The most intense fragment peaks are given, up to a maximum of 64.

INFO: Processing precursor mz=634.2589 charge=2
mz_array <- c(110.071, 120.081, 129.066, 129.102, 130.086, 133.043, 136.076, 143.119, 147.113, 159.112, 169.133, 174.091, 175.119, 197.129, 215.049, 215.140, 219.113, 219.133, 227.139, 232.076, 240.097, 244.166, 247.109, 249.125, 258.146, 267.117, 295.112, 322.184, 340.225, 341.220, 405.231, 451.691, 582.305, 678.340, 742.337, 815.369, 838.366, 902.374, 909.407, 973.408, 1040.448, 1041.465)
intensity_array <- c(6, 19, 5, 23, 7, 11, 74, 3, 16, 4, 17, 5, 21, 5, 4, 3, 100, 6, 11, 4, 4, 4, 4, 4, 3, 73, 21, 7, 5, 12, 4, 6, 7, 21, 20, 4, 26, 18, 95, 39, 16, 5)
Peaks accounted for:
ion	m/z
y1+ +R	175.12
y2+ +F	322.18
y4+ +LM[Oxidation]	582.31
y5+ +C[Carbamidomethyl]	742.34
y6+ +C[Carbamidomethyl]	902.37
y6++	451.69
y7+ +A	973.41
b2+ +YM	295.11
y5-CH4SO+	678.34
y6-CH4SO+	838.37
y7-CH4SO+	909.41
y8-CH4SO+	1040.45
a2+	267.12
AC[Carbamidomethyl] internal	232.08
imm(F)	120.08
imm(C(cam))	133.04
imm(Y)	136.08
ID: YMAC[Carbamidomethyl]C[Carbamidomethyl]LM[Oxidation]FR, 85% or YMAC[Carbamidomethyl]C[Carbamidomethyl]LMYR, 10%
The evidence is split between these peptides.
Elemental formula: C53H82N14O14S4 | Share of listed intensity explained: 64% | Bond coverage: 6 of 8 | Stretches of unproven order: Y1-M2, L6-M7

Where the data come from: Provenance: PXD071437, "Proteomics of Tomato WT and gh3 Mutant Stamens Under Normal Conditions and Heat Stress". Sample organism: Solanum lycopersicum. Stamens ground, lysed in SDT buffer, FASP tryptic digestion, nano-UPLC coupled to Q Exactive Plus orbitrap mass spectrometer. Sample details: strain: Micro-Tom; material: stamens from 10 mm floral buds. The digest was prepared with trypsin.